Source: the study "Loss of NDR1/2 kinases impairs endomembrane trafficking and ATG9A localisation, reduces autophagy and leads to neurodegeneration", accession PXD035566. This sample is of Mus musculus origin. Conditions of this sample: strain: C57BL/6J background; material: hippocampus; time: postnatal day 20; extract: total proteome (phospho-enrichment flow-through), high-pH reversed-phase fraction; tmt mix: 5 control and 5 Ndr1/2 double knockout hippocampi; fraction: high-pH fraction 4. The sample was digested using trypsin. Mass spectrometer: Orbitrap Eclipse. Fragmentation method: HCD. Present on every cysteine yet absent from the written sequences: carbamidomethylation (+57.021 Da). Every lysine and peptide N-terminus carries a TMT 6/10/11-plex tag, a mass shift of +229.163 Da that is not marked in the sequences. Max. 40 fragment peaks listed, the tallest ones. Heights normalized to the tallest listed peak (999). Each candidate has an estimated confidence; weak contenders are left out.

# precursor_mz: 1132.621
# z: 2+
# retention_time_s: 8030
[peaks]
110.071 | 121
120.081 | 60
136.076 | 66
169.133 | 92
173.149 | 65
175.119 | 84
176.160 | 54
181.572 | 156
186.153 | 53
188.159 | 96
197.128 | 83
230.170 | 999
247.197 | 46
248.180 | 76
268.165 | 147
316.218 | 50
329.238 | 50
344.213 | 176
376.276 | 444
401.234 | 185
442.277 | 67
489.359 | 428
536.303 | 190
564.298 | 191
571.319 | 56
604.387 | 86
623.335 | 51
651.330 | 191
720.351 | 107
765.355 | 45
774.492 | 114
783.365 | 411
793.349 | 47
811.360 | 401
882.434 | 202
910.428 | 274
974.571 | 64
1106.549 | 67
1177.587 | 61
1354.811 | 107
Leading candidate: NGYSCVPVALAEGLDIK (confidence 99%)
Molecular formula: C95[13C]8H168N22[15N]2O30S
Calculated monoisotopic mass: 2263.2288 Da
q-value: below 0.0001
Source protein: Lysine-specific histone demethylase 1A (Kdm1a, Q6ZQ88)
Protein's organism: Mus musculus
Measured neutral mass: 2263.227 Da
Stretches of unproven order: P7-V8, A11-E12, G13-L14
Annotated peaks: 136.08 = Imm-Y | 169.13 = VP-CO internal | 197.13 = VP internal | 230.17 = tag ion | 268.17 = PVA internal | 316.22 = a1 | 344.21 = b1 | 376.28 = y1 | 401.23 = b2 | 489.36 = y2 | 536.30 = a3 | 564.30 = b3 | 604.39 = y3 | 623.34 = a4 | 651.33 = b4 | 774.49 = y5 | 783.37 = a5 | 793.35 = b5-H2O | 811.36 = b5 | 882.43 = a6 | 910.43 = b6 | 974.57 = y7 | 1106.55 = b8 | 1177.59 = b9 | 1354.81 = y11